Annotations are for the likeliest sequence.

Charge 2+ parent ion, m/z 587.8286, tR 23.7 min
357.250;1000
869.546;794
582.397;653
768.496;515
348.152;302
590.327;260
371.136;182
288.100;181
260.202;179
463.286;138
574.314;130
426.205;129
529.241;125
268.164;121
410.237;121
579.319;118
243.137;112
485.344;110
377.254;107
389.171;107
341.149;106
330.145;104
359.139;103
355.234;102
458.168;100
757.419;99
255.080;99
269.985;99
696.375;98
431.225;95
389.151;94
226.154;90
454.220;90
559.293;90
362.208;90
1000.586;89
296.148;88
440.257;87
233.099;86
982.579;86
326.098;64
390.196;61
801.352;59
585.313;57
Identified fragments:
357.250,y3+
869.546,y8+
582.397,y5+
768.496,y7+
288.100,b3-H2O+
579.319,parent-NH3++
485.344,y4+
389.151,b4-H2O+
226.154,PK internal
1000.586,y9+
982.579,y9-H2O+
Ranking: {"SSMTSVPKPLK": "99%"}
Mods: none | Theoretical neutral mass: 1173.6427 Da | Share of listed intensity explained: 50% | Cleavages seen: 6 of 10 | Termini: one end was not made by the enzyme | Order not shown by the fragments: S5-V6, P9-K11

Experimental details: The sample is from Arabidopsis thaliana. Recorded for this sample: extract: IgG bead affinity purification, in-gel tryptic digest. The enzyme used for digestion was trypsin. Instrument of acquisition: maXis.